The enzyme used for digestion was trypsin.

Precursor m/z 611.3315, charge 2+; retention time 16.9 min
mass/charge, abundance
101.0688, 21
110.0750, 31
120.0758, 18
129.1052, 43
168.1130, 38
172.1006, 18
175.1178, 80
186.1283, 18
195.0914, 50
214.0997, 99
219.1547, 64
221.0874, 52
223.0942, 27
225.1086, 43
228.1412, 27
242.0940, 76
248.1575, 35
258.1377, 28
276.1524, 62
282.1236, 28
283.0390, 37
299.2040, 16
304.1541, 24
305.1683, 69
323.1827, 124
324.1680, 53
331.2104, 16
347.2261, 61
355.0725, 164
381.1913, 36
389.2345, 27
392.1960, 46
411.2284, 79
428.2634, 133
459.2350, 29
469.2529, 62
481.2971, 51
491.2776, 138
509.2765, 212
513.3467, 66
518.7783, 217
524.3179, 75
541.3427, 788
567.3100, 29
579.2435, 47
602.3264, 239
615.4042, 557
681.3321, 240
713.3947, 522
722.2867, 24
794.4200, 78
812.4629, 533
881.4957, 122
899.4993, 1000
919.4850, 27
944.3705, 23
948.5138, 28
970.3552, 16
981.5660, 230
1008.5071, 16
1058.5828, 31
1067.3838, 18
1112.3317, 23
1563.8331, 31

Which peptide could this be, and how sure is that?
KGHSVGDIPGVR, probability 0.99

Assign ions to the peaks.
y9 = 899.4993, y5 = 541.3427, y8 = 812.4629, y7 = 713.3947, b7 = 681.3321, precursor-18^2+ = 602.3264, y10^2+ = 518.7783, b5 = 509.2765, b5-18 = 491.2776, y4 = 428.2634, b3 = 323.1827, y9-18 = 881.4957, y1 = 175.1178, y4-17 = 411.2284, b8 = 794.4200, y5-17 = 524.3179, b3-18 = 305.1683, int HSV = 324.1680, b2-18 = 168.1130, int GHSV = 381.1913, y3 = 331.2104

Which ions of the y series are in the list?
y1, y3, y4, y5, y7, y8, y9 and y10.

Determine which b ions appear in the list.
b3, b5, b7 and b8.

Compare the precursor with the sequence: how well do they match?
The m/z calculates to 611.3386, so the error is -11.5 ppm.